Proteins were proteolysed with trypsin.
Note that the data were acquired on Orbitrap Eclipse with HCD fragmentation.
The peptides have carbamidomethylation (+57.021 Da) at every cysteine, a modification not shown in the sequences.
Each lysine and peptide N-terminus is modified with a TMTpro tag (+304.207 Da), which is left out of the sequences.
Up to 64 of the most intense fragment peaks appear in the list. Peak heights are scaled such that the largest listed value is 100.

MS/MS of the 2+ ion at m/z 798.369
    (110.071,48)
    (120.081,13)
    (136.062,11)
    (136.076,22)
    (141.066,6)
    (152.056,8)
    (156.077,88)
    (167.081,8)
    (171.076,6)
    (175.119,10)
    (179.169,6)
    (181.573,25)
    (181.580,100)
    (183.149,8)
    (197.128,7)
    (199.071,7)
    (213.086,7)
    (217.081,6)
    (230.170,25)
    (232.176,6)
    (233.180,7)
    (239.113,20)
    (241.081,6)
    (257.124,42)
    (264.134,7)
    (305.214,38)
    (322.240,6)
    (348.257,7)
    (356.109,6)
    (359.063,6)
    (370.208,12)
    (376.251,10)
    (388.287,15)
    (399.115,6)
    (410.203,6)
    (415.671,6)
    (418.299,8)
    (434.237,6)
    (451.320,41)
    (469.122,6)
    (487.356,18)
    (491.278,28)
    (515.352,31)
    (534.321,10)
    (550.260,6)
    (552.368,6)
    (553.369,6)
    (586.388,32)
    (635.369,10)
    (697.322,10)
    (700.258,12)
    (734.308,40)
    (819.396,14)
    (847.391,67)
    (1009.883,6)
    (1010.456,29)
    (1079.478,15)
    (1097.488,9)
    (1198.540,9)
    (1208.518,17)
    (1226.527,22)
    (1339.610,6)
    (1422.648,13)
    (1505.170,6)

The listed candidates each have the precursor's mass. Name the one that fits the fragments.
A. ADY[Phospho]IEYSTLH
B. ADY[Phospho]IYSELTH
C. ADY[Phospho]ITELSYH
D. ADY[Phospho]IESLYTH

Option B.

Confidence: very high
Interpreted peaks: 156.077: y1, 257.124: y2, 370.208: y3, 376.251: b1, 491.278: b2, 734.308: b3, 847.391: b4, 1010.456: b5, 1097.488: b6, 1226.527: b7, 1339.610: b8, 239.113: y2-H2O, 1079.478: b6-H2O, 1208.518: b7-H2O, 1422.648: b9-H2O, 348.257: a1, 819.396: a4, 1198.540: a7, 199.071: internal-SE-H2O, 217.081: internal-SE, 359.063: internal-DY[Phospho], 110.071: immonium H, 136.076: immonium Y, 305.214: cleaved tag